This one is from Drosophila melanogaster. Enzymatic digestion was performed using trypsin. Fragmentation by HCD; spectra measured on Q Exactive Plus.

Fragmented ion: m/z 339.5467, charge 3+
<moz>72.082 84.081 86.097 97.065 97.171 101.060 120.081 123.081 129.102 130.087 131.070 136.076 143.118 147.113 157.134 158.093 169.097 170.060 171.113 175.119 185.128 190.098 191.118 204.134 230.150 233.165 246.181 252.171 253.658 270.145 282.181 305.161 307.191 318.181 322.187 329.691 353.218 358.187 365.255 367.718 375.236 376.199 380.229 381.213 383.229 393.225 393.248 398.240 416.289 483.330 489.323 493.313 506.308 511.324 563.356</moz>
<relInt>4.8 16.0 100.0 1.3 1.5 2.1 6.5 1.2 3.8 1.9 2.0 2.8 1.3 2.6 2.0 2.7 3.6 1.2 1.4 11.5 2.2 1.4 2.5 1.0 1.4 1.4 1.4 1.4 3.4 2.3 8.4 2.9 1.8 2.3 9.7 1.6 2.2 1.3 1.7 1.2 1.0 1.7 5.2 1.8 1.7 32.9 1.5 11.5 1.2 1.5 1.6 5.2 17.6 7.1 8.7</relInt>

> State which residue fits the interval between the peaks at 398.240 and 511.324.
Observed difference: 113.084. Matching residue: leucine or isoleucine (L/I). Residue mass: 113.084.

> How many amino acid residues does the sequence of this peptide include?
The peptide is 9 residues long.

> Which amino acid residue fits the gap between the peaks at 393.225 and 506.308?
The gap equals 113.083 and corresponds to leucine or isoleucine (L/I), which has a residue mass of 113.084.

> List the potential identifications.
KTPAILAFR
P(correct): 99%
Competing matches: none

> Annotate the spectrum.
175.12  y1
322.19  y2
393.23  y3
506.31  y4
253.66  y4^2
230.15  b2
398.24  b4
511.32  b5
158.09  y1-NH3
305.16  y2-NH3
376.20  y3-NH3
380.23  b4-H2O
381.21  b4-NH3
493.31  b5-H2O
483.33  a5
157.13  internal-AI-CO
169.10  internal-PA
185.13  internal-AI
270.15  internal-TPA
282.18  internal-PAI
383.23  internal-TPAI
84.08  immonium K-NH3
86.10  immonium L/I
120.08  immonium F

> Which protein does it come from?
Hypoxia up-regulated protein 1 (Grp170, O46067), residues 54 to 62 (other genes whose proteins hold it: 1).

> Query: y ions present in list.
y1, y2, y3 and y4.

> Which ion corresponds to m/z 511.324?
The m/z 511.324 peak is b5, meaning the first 5 residues (KTPAI), charge 1+.

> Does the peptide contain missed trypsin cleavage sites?
The number of missed sites is 1: after K1.